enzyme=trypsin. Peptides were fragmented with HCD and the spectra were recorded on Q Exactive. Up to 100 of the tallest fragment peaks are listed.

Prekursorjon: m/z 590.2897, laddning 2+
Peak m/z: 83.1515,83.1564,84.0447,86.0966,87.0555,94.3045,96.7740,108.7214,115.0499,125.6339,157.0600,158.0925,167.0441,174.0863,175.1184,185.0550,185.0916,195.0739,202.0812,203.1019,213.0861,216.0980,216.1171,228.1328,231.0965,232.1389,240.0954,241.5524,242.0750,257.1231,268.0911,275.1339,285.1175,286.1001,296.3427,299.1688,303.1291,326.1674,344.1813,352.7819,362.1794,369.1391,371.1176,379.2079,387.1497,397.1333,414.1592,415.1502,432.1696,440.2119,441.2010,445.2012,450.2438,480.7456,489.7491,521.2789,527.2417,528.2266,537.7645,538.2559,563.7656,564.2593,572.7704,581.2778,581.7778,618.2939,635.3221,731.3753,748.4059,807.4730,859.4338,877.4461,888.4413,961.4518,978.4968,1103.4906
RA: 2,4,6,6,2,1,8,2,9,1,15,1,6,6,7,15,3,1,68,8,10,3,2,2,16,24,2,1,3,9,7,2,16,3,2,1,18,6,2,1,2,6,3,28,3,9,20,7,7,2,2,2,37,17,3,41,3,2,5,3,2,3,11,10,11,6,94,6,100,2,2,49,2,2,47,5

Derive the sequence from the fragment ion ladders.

Converting the precursor at m/z 590.2897 (2+) to neutral mass gives 1178.565 Da.

Reading from the C-terminal end, the y series starts at water plus a proton (19.018):
y1 175.1184: +156.1006 = R
y2 232.1389: +57.0205 = G
y3 379.2079: +147.0690 = F
y4 450.2438: +71.0359 = A
y5 521.2789: +71.0351 = A
y6 635.3221: +114.0432 = N
y7 748.4059: +113.0838 = L/I
y8 877.4461: +129.0402 = E
y9 978.4968: +101.0507 = T
Difference between MH+ and the last y ion: 201.08 = possibly N + S (order not shown)

b ladder, starting at 1.007 for a proton, read from the N-terminus:
b2 202.0812: +201.0739 = possibly N + S (order not shown)
b3 303.1291: +101.0479 = T
b4 432.1696: +129.0405 = E

Partial sequence: (201.0739 Da)TELNAAFGR. L = Leu or Ile.

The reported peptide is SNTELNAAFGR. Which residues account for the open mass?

- SN: calculated 201.075, observed 201.0739
Its calculated mass is 1178.568 Da, and the precursor gives 1178.565.

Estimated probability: 0.99
Peak assignments:
84.0447 → E-H2O immonium
86.0966 → L/I immonium
87.0555 → N immonium
158.0925 → y1-NH3
174.0863 → a2
175.1184 → y1
185.0550 → b2-NH3
202.0812 → b2
203.1019 → internal TE-CO
213.0861 → internal TE-H2O
216.0980 → internal NT
228.1328 → internal LN
231.0965 → internal TE
232.1389 → y2
257.1231 → internal NAA
275.1339 → a3
285.1175 → b3-H2O
286.1001 → b3-NH3
299.1688 → internal LNA
303.1291 → b3
326.1674 → internal TEL-H2O
344.1813 → internal TEL
362.1794 → y3-NH3
379.2079 → y3
414.1592 → b4-H2O
432.1696 → b4
450.2438 → y4
480.7456 → y9-H2O^2+
489.7491 → y9^2+
521.2789 → y5
527.2417 → b5-H2O
528.2266 → b5-NH3
537.7645 → y10-H2O^2+
538.2559 → y10-NH3^2+
581.2778 → precursor-H2O^2+
581.7778 → precursor-NH3^2+
618.2939 → y6-NH3
635.3221 → y6
731.3753 → y7-NH3
748.4059 → y7
859.4338 → y8-H2O
877.4461 → y8
978.4968 → y9